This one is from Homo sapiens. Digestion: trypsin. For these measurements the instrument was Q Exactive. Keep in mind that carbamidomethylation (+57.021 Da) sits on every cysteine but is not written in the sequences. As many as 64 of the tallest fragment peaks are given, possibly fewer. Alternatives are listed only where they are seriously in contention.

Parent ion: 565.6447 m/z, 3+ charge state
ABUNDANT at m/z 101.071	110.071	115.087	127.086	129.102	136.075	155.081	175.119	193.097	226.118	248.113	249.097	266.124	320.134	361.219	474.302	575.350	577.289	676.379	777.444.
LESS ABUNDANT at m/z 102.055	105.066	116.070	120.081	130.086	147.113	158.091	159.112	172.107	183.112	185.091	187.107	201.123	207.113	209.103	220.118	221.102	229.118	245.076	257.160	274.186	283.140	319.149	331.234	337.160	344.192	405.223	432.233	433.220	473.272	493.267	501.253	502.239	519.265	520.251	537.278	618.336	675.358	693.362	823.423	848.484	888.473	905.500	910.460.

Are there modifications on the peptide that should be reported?
No, there is none to report.

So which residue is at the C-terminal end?
The residue is arginine (R).

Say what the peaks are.
175.119,y1 +R
274.186,y2 +V
361.219,y3 +S
474.302,y4 +L
575.350,y5 +T
777.444,y7 +TT
905.500,y8 +Q
266.124,b2 +QH
337.160,b3 +A
537.278,b5 +LS
693.362,b7 +VG
158.091,y1-NH3
257.160,y2-NH3
344.192,y3-NH3
172.107,y3-H2O²⁺
888.473,y8-NH3
493.267,y9-NH3²⁺
248.113,b2-H2O
249.097,b2-NH3
319.149,b3-H2O
320.134,b3-NH3
432.233,b4-H2O
433.220,b4-NH3
519.265,b5-H2O
520.251,b5-NH3
618.336,b6-H2O
675.358,b7-H2O
501.253,b10-H2O²⁺
101.071,a1
127.086,int. GP-CO
155.081,int. GP
159.112,int. SV-CO
183.112,int. LS-H2O
187.107,int. SV
201.123,int. LS
209.103,int. HA
226.118,int. PQ
283.140,int. GPQ
110.071,H immonium

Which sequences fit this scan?
  QHALSVGPQTTTLSVR - confident, 99%

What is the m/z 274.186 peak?
The ion y2 accounts for m/z 274.186: the last 2 residues (VR), charge 1+.

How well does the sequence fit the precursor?
The error is +0.7 ppm, given a calculated m/z of 565.6443.